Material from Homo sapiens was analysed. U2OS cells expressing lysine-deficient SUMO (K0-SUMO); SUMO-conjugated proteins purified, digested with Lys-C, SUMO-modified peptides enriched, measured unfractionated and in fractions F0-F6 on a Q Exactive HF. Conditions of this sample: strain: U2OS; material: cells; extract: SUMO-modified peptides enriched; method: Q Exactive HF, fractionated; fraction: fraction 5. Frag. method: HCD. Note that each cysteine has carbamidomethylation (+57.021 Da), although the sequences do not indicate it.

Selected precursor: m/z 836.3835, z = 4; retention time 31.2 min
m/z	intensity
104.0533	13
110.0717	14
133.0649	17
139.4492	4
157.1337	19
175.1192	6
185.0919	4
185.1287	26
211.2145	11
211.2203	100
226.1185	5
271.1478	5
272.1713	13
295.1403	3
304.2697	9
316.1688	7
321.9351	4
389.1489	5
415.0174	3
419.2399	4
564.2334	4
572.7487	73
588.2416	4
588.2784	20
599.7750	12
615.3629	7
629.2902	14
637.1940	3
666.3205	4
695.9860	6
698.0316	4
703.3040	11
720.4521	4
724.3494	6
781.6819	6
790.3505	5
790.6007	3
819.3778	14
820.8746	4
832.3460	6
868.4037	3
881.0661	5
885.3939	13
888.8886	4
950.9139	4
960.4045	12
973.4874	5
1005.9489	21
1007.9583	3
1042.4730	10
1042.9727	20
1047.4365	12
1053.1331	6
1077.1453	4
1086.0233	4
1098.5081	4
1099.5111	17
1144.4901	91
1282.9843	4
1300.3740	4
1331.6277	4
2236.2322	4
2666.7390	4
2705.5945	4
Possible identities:
1. LAMEQQWLHGHPHMHGGHLPSQEDYYSR with an M+1 precursor [0.90]
Modifications: none
Molecular formula: C147H209N45O42S2
Theoretical neutral mass: 3340.5043 Da
Bonds covered: 13 of 27
Protein: Arginine-glutamic acid dipeptide repeats protein (RERE, Q9P2R6)
Protein positions: 1530-1557
Organism: Homo sapiens
Precursor neutral mass: 3341.505 Da (M+1 peak)
Peak labels:
104.0533	13	immonium M
110.0717	14	immonium H
133.0649	17	?
139.4492	4	?
157.1337	19	a2
175.1192	6	y1
185.0919	4	int PS
185.1287	26	b2
211.2145	11	?
211.2203	100	?
226.1185	5	?
271.1478	5	?
272.1713	13	?
295.1403	3	?
304.2697	9	?
316.1688	7	b3
321.9351	4	?
389.1489	5	int MEQ
415.0174	3	?
419.2399	4	?
564.2334	4	y9-NH3^2
572.7487	73	y9^2
588.2416	4	?
588.2784	20	y4
599.7750	12	?
615.3629	7	?
629.2902	14	y10^2
637.1940	3	?
666.3205	4	b11^2
695.9860	6	?
698.0316	4	?
703.3040	11	y5
720.4521	4	?
724.3494	6	?
781.6819	6	?
790.3505	5	?
790.6007	3	?
819.3778	14	?
820.8746	4	?
832.3460	6	y6
868.4037	3	?
881.0661	5	y22^3
885.3939	13	?
888.8886	4	y15^2
950.9139	4	?
960.4045	12	y7
973.4874	5	?
1005.9489	21	y17^2
1007.9583	3	?
1042.4730	10	?
1042.9727	20	b18^2
1047.4365	12	y8
1053.1331	6	y26^3
1077.1453	4	?
1086.0233	4	?
1098.5081	4	?
1099.5111	17	b19^2
1144.4901	91	y9
1282.9843	4	?
1300.3740	4	?
1331.6277	4	b11
2236.2322	4	?
2666.7390	4	?
2705.5945	4	?